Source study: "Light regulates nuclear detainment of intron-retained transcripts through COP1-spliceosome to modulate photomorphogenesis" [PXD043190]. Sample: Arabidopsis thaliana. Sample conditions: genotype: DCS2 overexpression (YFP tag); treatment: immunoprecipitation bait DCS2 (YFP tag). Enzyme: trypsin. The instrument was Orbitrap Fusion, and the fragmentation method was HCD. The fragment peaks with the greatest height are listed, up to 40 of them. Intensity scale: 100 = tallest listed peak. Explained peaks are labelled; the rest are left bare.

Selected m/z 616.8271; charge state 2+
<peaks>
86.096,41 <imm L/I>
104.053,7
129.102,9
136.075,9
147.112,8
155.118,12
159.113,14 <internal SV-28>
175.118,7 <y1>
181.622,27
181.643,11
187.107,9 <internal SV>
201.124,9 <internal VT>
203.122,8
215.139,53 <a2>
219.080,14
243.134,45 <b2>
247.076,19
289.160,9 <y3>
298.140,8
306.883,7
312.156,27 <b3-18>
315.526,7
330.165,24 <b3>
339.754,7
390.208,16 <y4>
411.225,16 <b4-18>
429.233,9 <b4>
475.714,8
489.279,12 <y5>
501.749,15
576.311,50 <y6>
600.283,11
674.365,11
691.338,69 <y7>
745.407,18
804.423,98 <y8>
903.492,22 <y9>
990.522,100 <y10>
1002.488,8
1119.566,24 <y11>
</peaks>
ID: IESVIDSVTGGR - 99%
Elemental formula: C51H89N15O20; Calculated monoisotopic mass: 1231.6408 Da; Precursor error: -1.0 ppm; Intensity explained: 74%